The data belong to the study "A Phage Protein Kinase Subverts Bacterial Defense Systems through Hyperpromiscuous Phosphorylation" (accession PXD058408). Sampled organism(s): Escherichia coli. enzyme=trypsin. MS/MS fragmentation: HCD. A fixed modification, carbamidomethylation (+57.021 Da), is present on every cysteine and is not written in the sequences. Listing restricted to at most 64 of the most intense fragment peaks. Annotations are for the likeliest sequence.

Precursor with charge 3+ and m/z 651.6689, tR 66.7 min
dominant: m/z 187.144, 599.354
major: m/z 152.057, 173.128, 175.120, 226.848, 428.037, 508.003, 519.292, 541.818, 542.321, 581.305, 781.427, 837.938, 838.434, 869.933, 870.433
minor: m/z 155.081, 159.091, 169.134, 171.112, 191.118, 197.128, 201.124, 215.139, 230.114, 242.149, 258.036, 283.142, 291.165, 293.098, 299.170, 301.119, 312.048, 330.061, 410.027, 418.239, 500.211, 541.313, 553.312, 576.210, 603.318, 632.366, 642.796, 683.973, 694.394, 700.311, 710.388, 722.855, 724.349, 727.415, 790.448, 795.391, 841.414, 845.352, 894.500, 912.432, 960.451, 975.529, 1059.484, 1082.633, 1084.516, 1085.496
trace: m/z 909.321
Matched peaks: y1 (175.120), y5 (581.305), y6 (694.394), y7 (781.427), y8 (894.500), y15(2+) (841.414), y16(2+) (869.933), b2 (215.139), b10 (1059.484), y16-64(2+) (837.938), b2-18 (197.128), b7-17 (724.349), a2 (187.144), y16-64(2+) isotope (838.434), y16(2+) isotope (870.433)
Best candidate: TIGTRPDNGM[Oxidation]LSLGVSYR, 90%
Chemical formula: C82H137N25O28S | Intensity explained: 34% | Backbone bonds with an ion: 7 of 17 | Source protein: Outer membrane protein A (ompA, P0A911) | Measured neutral mass: 1951.985 Da | Termini: one end was not made by the enzyme